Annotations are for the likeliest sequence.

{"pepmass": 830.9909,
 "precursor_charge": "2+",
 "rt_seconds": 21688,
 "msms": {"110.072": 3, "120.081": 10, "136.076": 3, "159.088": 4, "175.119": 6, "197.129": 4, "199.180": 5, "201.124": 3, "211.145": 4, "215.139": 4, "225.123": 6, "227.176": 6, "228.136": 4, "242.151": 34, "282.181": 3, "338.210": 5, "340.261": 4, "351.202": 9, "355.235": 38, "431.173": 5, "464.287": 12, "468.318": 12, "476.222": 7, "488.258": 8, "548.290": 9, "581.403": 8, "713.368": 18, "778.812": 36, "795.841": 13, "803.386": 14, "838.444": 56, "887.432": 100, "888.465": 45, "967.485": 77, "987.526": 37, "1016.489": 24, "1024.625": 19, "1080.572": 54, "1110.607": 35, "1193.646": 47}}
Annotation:
ion	m/z
y3	351.20
y4	464.29
y7	838.44
y8	967.49
y9	1080.57
y10	1193.65
b2	242.15
b3	355.24
b4	468.32
b5	581.40
b2-NH3	225.12
b3-NH3	338.21
int LI-CO	199.18
int LI	227.18
int LIL	340.26
imm(F)	120.08
Assignment: IQLILLEGW[Dioxidation]VLGFK
Certainty: 85%
Alternatives: something unlisted, probability 15%
PTMs: dioxidation on W9
Formula: C81H129N17O20
Theoretical neutral mass: 1659.9600 Da
Precursor error: +4.4 ppm
Explained intensity: 48%
From protein: Glycerate kinase (BN1205_103860, V4ZCI9)
Precursor neutral mass: 1659.967 Da
Residues whose order the peaks leave open: I1-Q2, G8-V10, G12-K14

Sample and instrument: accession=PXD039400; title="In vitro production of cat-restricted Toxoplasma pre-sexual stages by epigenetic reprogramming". Species listed for the study: Homo sapiens and Toxoplasma gondii RH. Recorded for this sample: strain: RH AP2XII-1 mAID / AP2XI-2 mAID; material: infected human foreskin fibroblast cells; genotype: AP2XII-1 and AP2XI-2 conditional double knockdown (auxin-inducible degron); treatment: indole-3-acetic acid (AP2 depletion); time: 48 h; medium: DMEM with 10% fetal bovine serum. Proteins were digested with trypsin. Recorded on Q Exactive HF.